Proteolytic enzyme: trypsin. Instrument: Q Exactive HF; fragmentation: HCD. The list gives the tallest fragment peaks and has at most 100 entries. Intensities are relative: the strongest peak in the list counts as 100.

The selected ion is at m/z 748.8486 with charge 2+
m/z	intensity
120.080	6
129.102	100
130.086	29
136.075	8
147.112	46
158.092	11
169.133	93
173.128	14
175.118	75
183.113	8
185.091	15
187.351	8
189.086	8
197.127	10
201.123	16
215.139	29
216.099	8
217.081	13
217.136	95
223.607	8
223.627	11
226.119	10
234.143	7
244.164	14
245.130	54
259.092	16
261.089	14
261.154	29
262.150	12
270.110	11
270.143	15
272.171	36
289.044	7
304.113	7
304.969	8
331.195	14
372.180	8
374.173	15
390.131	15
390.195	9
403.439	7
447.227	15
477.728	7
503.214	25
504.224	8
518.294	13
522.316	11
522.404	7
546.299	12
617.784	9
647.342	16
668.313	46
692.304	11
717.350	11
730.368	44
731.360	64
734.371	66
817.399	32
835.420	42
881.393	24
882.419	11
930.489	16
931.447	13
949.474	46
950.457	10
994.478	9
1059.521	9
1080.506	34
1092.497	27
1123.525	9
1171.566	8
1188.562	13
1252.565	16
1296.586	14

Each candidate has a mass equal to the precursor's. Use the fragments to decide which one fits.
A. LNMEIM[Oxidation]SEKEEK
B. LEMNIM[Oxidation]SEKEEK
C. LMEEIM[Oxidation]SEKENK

Option: C; peptide: LMEEIM[Oxidation]SEKENK.

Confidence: confident, 99%
Marked peaks: y1-H2O+ at 129.102, y1-NH3+ at 130.086, y1+ at 147.112, a2+ at 217.136, b2+ at 245.130, y2+ at 261.154, y3-H2O+ at 372.180, b3+ at 374.173, MEE internal at 390.131, y3+ at 390.195, b4+ at 503.214, y4+ at 518.294, y10-H2O++ at 617.784, y5+ at 647.342, y11++ at 692.304, y6+ at 734.371, y7-CH4SO+ at 817.399, y7+ at 881.393, y8-CH4SO+ at 930.489, y8+ at 994.478, y9-CH4SO+ at 1059.521, y9+ at 1123.525, y10-CH4SO+ at 1188.562, y10+ at 1252.565